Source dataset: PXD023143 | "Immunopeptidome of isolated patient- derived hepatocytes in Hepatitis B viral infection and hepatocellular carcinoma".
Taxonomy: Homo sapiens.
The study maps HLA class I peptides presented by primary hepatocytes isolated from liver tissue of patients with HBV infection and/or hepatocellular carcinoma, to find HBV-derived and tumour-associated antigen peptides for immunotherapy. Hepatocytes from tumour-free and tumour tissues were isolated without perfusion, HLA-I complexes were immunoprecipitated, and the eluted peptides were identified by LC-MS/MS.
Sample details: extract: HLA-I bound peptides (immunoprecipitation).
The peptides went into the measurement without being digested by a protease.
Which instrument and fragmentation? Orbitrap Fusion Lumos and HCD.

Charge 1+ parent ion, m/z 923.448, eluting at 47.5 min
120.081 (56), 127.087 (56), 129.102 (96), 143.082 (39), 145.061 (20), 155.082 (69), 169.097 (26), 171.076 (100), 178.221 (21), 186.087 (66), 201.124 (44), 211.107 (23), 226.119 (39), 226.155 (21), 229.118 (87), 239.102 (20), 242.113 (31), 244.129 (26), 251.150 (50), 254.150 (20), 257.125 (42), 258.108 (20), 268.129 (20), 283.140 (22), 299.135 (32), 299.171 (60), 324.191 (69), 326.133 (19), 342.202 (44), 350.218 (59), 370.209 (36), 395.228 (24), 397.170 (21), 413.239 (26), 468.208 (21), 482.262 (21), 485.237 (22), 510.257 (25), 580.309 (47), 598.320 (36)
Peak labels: a2 at 201.12 | b2 at 229.12 | y2 at 239.10 | ANA internal at 257.13 | IAN internal at 299.17 | y3 at 326.13 | b3 at 342.20 | IANA internal at 370.21 | b4-H2O at 395.23 | y4 at 397.17 | b4 at 413.24 | b5-NH3 at 510.26 | b6-H2O at 580.31 | b6 at 598.32
Candidates:
#1 EVIANASGY [0.99]
Modified residues: none | Elemental formula: C40H62N10O15 | Calculated mass: 922.4396 Da | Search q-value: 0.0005 | Protein: Dermatan-sulfate epimerase (DSE, Q9UL01) | Precursor neutral mass: 922.441 Da